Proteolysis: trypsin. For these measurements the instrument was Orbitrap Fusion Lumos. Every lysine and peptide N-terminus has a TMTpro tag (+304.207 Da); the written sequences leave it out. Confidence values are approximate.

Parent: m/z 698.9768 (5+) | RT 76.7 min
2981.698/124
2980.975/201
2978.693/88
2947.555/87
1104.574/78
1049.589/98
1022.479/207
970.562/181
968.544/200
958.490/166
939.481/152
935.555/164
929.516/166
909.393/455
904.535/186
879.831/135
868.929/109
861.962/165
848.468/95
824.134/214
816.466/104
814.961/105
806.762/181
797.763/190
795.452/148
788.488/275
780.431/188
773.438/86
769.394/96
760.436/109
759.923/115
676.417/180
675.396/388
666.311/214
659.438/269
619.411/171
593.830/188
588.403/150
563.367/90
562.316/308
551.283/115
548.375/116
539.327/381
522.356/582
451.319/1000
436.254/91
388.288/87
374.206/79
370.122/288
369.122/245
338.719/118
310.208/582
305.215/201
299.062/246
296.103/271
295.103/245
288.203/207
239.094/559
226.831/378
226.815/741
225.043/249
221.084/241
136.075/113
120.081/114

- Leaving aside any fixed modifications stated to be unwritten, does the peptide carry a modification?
  Yes, it has deamidation on N3.

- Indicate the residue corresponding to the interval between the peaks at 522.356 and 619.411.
  For a gap of 97.055, the match is proline (P), with residue mass 97.053.

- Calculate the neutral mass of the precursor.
  The value is 3489.848 Da, the product of (m/z − 1.00728) and 5.

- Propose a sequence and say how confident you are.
  MDN(deam)GEGLPQYIKDHPIYYAGPAK, probability 0.99

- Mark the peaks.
  136.075 Imm-Y, 305.215 cleaved tag, 310.208 y3²⁺, 338.719 y4²⁺, 374.206 internal-PIY, 436.254 b1, 451.319 y1, 522.356 y2, 551.283 b2, 619.411 y3, 666.311 b3, 806.762 b16³⁺, 909.393 b6, 1022.479 b7, 1049.589 internal-PQYIKD, 1104.574 b14²⁺

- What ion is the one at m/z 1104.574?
  m/z: 1104.574 | Ion: b14²⁺ | Description: the first 14 residues (MDNGEGLPQYIKDH), charge 2+